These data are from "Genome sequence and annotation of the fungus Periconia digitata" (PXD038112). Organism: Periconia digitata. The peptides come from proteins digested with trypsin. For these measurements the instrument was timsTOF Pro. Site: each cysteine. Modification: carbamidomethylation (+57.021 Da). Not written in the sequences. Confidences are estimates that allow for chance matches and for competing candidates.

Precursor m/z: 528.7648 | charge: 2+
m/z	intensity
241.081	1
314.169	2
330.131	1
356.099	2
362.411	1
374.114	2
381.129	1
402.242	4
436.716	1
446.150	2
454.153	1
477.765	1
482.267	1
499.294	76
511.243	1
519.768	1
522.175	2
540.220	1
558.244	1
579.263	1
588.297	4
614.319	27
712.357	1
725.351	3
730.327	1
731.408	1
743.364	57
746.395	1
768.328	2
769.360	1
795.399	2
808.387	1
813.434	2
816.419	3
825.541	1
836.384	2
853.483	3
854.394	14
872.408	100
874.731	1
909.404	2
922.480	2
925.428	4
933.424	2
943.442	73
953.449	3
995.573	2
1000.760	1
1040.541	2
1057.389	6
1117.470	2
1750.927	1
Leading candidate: LAEEDPNLR
Conf.: near certain, 99%
Molecular formula: C44H73N13O17
Monoisotopic mass: 1055.5247 Da
Precursor mass error: -9.2 ppm
Intensity explained: 85%
Cleavages seen: 6 of 8
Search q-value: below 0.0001
From protein: Coatomer subunit gamma (PDIGIT_LOCUS10839, A0A9W4ULW2)
Residues: 255-263
Precursor neutral mass: 1055.515 Da
Order not shown by the fragments: N7-R9
Ions assigned:
402.242  y3
499.294  y4
614.319  y5
743.364  y6
872.408  y7
943.442  y8
314.169  b3
558.244  b5
482.267  y4-NH3
725.351  y6-H2O
854.394  y7-H2O
925.428  y8-H2O
540.220  b5-H2O
519.768  parent-H2O^2+
374.114  int(EED)